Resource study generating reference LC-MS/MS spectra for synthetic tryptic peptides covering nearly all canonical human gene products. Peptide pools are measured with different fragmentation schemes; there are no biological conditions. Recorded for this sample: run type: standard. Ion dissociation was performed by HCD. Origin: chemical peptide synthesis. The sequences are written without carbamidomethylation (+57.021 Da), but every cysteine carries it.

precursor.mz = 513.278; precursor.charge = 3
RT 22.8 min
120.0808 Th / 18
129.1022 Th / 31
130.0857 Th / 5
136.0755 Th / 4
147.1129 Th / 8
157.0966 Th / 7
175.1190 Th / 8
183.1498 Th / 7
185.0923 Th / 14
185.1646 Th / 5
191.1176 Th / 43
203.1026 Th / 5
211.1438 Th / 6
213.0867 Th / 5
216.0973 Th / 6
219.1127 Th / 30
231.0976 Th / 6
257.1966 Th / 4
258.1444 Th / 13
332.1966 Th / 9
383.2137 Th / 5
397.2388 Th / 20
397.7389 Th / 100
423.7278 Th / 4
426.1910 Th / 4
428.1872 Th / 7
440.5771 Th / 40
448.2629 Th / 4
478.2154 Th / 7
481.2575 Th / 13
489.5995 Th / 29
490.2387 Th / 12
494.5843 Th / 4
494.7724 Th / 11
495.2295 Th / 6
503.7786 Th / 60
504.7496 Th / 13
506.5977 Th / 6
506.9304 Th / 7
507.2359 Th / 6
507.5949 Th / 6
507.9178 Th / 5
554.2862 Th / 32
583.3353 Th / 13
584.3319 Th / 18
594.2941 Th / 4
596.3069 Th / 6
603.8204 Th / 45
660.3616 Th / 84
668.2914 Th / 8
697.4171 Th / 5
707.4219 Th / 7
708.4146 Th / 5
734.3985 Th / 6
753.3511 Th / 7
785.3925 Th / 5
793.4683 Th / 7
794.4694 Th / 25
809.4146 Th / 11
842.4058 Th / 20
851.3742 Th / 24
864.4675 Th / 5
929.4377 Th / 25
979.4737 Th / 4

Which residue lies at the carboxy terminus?
Lysine [K].

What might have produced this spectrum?
* AFLVKKPCVSTCK (confidence 0.99)

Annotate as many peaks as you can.
120.0808 Imm-F
129.1022 y1-H2O
130.0857 y1-NH3
147.1129 y1
191.1176 a2
219.1127 b2
332.1966 b3
426.1910 y7++
440.5771 y11+++
489.5995 y12+++
490.2387 y8++
554.2862 y9++
594.2941 y5
603.8204 y10++
660.3616 y11++
851.3742 y7
979.4737 y8